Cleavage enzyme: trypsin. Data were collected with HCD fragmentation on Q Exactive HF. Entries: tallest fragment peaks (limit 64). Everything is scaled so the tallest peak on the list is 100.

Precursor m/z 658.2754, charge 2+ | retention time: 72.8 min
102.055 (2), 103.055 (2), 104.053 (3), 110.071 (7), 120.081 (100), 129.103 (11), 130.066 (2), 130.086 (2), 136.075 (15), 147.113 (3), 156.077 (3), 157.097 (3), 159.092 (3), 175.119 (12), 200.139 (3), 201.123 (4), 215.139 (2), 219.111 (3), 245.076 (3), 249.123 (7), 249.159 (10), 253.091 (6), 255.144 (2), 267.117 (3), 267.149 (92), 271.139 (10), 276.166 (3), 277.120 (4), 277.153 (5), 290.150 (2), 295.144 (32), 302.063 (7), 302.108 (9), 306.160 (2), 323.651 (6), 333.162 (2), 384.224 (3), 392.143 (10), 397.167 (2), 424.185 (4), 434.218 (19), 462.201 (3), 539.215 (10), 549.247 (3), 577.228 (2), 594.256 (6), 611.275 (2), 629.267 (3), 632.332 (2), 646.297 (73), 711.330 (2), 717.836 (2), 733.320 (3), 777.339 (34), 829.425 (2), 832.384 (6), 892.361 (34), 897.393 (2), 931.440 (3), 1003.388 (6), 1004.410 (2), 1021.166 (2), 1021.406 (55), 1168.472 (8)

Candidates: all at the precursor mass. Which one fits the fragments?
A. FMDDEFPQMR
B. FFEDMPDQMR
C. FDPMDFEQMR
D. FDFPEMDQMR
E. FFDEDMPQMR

B, i.e. FFEDMPDQMR. The b and y ions that match come to 4 for A, 13 for B, 4 for C, 5 for D and 8 for E.

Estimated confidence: confident
Fragment ions:
175.12,y1 +R
306.16,y2 +M
434.22,y3 +Q
549.25,y4 +D
646.30,y5 +P
323.65,y5²⁺
777.34,y6 +M
892.36,y7 +D
1021.41,y8 +E
1168.47,y9 +F
295.14,b2 +FF
424.19,b3 +E
539.22,b4 +D
629.27,y5-NH3
1003.39,y8-H2O
267.15,a2
245.08,int. ED
249.12,int. FE-CO
277.12,int. FE
392.14,int. FED
102.06,imm. E
104.05,imm. M
120.08,imm. F